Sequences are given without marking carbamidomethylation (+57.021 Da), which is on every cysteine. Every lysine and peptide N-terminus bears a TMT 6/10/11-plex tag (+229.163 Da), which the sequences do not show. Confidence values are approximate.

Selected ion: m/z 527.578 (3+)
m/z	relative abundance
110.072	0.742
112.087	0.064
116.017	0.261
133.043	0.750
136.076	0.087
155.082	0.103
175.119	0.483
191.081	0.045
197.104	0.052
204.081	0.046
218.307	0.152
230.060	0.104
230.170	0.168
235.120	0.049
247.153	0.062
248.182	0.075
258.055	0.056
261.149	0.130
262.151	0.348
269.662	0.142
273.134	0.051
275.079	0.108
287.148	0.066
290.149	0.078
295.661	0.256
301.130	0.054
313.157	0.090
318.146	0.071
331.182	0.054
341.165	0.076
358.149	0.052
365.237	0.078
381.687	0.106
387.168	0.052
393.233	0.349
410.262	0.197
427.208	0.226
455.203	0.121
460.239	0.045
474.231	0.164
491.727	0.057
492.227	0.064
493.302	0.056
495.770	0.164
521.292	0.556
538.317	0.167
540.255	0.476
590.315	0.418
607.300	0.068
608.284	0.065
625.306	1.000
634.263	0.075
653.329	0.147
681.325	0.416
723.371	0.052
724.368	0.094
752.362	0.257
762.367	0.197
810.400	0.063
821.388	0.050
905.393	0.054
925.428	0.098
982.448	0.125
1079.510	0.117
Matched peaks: y1 +R 175.12, y2 +S 262.15, y4 +PD 474.23, y5 +C 634.26, b4 723.37, b5 +S 810.40, immonium H 110.07, immonium R-17 112.09, immonium C(cam) 133.04, immonium Y 136.08, cleaved tag 230.17
Call: VYACSHCPDSR
Estimated probability: 95%
Other possibilities: none
Calculated monoisotopic mass: 1579.7074 Da | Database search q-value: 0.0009 | Source protein: Zinc finger protein 532 (Zfp532, A0A0G2JZQ5) | Protein's organism: Rattus norvegicus | Neutral mass: 1579.712 Da | Order taken from the database: V1-C4, P8-D9
Probably mixed in: YQCACNPGYHPTHDR [z=4] - y2 290.15, y3 427.21, b2 521.29, y5 625.31, b3 681.33, b4 752.36, y6 762.37, y7 925.43, y8 982.45, y9 1079.51

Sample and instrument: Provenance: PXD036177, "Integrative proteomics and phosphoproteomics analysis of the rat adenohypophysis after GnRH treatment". The sample was sourced from Rattus norvegicus. Experimental condition: material: adenohypophysis; multiplexed conditions: negative control and GnRH (gonadorelin) treated. Enzyme: trypsin. For these measurements the instrument was Q Exactive HF and fragmentation was done by HCD.